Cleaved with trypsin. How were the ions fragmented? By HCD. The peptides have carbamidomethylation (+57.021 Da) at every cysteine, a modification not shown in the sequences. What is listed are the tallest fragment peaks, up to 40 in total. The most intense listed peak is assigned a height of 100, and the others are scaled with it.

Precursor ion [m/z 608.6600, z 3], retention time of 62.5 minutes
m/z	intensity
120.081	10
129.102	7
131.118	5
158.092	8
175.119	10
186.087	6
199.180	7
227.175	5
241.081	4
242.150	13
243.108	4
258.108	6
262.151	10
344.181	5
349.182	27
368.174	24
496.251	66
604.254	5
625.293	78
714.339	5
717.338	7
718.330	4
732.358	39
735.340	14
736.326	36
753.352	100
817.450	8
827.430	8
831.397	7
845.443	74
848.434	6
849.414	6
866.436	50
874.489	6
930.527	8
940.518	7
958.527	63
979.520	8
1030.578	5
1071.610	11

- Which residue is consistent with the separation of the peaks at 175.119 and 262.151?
  Between the peaks lies a gap of 87.032, matching serine (S), for which the residue mass is 87.032.

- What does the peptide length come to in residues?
  The peptide is 15 residues long.

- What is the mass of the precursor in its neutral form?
  Take the m/z, subtract 1.00728, multiply what remains by 3, and you get 1822.958 Da.

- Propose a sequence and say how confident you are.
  {"KLEMTELLLQQ(+0.98)FSSR": "fairly confident, 90%"}

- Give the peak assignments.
  imm. F	120.081
y1-NH3	158.092
y1	175.119
LL-CO internal	199.180
LL internal	227.175
LQ internal	242.150
QQ(+0.98) internal	258.108
y2	262.151
TEL internal	344.181
y3	349.182
y6-H2O++	368.174
y4	496.251
y5	625.293
b6	732.358
y6-H2O	735.340
y6-NH3	736.326
y6	753.352
a7	817.450
b7-H2O	827.430
b7	845.443
y14++	848.434
y7-NH3	849.414
y7	866.436
a8	930.527
b8-H2O	940.518
b8	958.527
y8	979.520
b9	1071.610

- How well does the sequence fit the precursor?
  That is an error of +4.5 ppm, since the calculated m/z is 608.6572.